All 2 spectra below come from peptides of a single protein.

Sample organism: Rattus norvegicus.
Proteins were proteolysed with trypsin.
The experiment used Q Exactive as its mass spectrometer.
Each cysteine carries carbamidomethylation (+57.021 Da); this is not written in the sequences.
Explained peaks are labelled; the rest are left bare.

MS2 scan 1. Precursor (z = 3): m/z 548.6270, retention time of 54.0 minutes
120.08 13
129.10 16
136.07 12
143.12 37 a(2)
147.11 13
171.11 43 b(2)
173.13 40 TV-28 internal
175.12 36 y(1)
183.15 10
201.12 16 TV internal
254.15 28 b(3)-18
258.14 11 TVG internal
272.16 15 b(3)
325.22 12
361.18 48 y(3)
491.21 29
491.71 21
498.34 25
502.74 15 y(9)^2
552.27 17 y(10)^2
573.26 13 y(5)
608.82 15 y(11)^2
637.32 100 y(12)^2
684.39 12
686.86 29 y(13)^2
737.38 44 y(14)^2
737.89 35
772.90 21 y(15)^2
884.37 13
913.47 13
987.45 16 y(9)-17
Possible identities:
1. VATVGLVSSTRPDGER (prob. 99%)

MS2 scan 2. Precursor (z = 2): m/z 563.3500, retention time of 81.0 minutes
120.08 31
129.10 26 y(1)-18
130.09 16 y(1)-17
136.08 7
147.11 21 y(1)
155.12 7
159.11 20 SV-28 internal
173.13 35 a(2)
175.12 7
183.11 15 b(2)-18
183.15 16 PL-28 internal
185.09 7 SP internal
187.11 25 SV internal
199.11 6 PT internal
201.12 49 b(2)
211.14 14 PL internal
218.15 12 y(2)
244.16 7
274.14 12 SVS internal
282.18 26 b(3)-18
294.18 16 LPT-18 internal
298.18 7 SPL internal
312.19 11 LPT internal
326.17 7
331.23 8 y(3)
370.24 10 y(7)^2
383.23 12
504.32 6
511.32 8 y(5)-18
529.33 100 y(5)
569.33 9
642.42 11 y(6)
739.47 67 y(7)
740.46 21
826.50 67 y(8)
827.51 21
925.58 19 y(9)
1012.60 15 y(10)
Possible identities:
1. LSVSPLPTLAK (prob. 90%)

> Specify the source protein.
Plexin-B2 (Plxnb2, A6K7K6).